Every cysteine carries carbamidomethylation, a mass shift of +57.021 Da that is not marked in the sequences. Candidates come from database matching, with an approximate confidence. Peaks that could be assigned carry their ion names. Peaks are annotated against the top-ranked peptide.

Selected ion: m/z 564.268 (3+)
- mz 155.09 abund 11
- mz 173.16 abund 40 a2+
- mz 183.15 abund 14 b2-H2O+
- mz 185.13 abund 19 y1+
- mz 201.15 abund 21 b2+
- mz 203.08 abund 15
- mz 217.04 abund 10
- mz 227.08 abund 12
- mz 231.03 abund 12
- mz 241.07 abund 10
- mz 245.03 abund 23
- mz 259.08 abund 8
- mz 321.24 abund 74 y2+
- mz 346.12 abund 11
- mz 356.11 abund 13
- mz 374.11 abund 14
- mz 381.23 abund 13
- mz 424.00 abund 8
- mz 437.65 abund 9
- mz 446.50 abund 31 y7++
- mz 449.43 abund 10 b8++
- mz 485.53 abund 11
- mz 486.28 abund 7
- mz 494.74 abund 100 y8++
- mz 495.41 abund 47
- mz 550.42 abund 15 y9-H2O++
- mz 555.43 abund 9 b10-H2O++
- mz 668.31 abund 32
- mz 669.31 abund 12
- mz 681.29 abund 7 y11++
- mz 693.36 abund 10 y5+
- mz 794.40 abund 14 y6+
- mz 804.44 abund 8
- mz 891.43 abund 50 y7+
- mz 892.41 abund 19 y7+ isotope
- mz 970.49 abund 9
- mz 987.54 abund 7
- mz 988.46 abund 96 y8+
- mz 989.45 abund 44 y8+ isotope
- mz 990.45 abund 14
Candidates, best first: {"VTEDEEPPTEQDK(+8.01)R(+10.01)": "99%"}
Modifications: a heavy SILAC label on K13 and a heavy SILAC label on R14; Formula: C56[13C]12H109N13[15N]6O30; Monoisotopic mass: 1689.7812 Da; Matched intensity: 64%; Bonds covered: 8 of 13; Residues whose order the peaks leave open: V1-T2, D4-E6, E10-D12

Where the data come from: The sample was taken from Homo sapiens. Source instrument: Orbitrap Fusion. Fragment masses are of low resolution, good to about 0.5 m/z.